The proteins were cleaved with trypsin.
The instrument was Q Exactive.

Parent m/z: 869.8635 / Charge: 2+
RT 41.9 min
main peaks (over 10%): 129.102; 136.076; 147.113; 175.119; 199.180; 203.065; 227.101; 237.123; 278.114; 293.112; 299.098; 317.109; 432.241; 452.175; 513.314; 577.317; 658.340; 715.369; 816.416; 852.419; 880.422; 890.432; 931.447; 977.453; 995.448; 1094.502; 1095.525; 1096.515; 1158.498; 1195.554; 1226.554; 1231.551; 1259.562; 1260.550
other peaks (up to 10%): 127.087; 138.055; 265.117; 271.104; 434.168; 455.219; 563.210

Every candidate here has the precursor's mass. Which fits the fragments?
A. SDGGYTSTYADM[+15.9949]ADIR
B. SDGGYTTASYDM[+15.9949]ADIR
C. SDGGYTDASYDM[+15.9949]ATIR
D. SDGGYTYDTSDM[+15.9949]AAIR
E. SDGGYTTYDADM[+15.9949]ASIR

Pick D, SDGGYTYDTSDM[+15.9949]AAIR.

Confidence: very strong, 99%
Marked peaks: 136.076 -> Y immonium | 175.119 -> y1 | 203.065 -> b2 | 237.123 -> int YT-28 | 265.117 -> int YT | 278.114 -> int GGY | 299.098 -> b4-18 | 317.109 -> b4 | 513.314 -> y5-64 | 563.210 -> b6-18 | 577.317 -> y5 | 715.369 -> y7-64 | 880.422 -> y8 | 931.447 -> y9-64 | 995.448 -> y9 | 1158.498 -> y10 | 1195.554 -> y11-64 | 1259.562 -> y11